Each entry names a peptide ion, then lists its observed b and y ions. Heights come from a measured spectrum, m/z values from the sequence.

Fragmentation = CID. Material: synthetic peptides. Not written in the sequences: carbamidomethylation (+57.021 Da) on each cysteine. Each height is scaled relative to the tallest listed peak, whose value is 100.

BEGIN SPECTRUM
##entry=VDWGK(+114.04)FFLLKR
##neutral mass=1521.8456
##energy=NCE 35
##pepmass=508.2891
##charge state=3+
m/z|Abund|annotation
215.103|7|b2+
303.214|1|y2+
338.729|1|y5++
412.263|3|y6++
416.298|3|y3+
458.203|2|b4+
529.382|2|y4+
533.332|3|y7++
561.843|29|y8++
654.882|100|y9++
676.450|1|y5+
712.396|21|y10++
END SPECTRUM

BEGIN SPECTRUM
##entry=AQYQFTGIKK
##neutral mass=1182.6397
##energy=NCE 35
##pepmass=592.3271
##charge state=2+
m/z|Abund|annotation
200.103|26|b2+
275.208|15|y2+
347.218|1|y6++
363.166|10|b3+
388.292|3|y3+
411.248|2|y7++
445.313|17|y4+
491.225|5|b4+
492.779|78|y8++
519.274|3|b9++
546.361|24|y5+
556.809|19|y9++
638.293|5|b5+
693.429|41|y6+
739.341|4|b6+
796.362|2|b7+
821.488|34|y7+
909.446|14|b8+
984.551|100|y8+
1037.542|4|b9+
END SPECTRUM

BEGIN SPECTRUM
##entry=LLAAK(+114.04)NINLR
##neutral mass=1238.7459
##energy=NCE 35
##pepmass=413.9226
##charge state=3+
m/z|Abund|annotation
175.119|1|y1+
201.627|1|y3++
227.175|12|b2+
288.203|2|y2+
298.213|1|b3+
315.190|1|y5++
369.250|2|b4+
402.246|20|y3+
436.259|3|y6++
471.778|6|y7++
507.296|100|y8++
515.330|3|y4+
563.838|11|y9++
611.388|1|b5+
629.373|2|y5+
END SPECTRUM